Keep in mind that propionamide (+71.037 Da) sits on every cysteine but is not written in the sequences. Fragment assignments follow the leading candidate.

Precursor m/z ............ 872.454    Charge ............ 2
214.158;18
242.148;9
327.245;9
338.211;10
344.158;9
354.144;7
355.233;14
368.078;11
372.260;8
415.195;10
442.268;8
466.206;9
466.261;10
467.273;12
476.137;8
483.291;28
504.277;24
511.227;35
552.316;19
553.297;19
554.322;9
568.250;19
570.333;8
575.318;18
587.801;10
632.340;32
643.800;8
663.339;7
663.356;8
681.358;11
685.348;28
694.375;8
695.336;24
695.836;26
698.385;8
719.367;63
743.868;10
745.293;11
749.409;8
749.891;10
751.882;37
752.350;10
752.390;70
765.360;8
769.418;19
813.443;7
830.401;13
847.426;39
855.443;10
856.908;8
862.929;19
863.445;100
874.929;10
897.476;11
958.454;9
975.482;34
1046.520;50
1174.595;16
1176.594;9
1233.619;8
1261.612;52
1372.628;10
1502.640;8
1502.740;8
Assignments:
214.158 a2
242.148 b2
338.211 b3-17
344.158 QSQ internal
355.233 b3
415.195 QSQA internal
442.268 LLQS internal
466.261 b4-17
483.291 b4
504.277 y4
552.316 b5-18
553.297 b5-17
570.333 b5
575.318 y5
587.801 y11(2+)
632.340 y6
681.358 b6-17
695.336 y13(2+)
695.836 y13(2+)+i
698.385 b6
719.367 y7
751.882 y14(2+)
752.390 b7-17
769.418 b7
830.401 y8-17
847.426 y8
863.445 precursor-18(2+)
897.476 b8
958.454 y9-17
975.482 y9
1046.520 y10
1174.595 y11
1261.612 y12
1372.628 y13-17
1502.740 y14
Possible peptides: {"QLLQSQAQQSGAQQTK": 0.99}
Mods: none
Molecular formula: C71H122N24O27
Theoretical neutral mass: 1742.8911 Da
Explained intensity: 72%
Cleavages seen: 11 of 15
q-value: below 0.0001
Organism: Homo sapiens
Observed mass: 1742.893 Da
Specificity: one end was not made by the enzyme
Order not fixed by the main ion series: Q1-L2, Q13-K16

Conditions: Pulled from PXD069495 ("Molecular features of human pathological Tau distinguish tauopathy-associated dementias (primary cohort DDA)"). The sample was obtained from Homo sapiens. Experimental condition: material: cerebral cortex; clinical group: chronic traumatic encephalopathy; extract: sarkosyl-insoluble fraction. The digestion used trypsin. The instrument used was timsTOF Pro.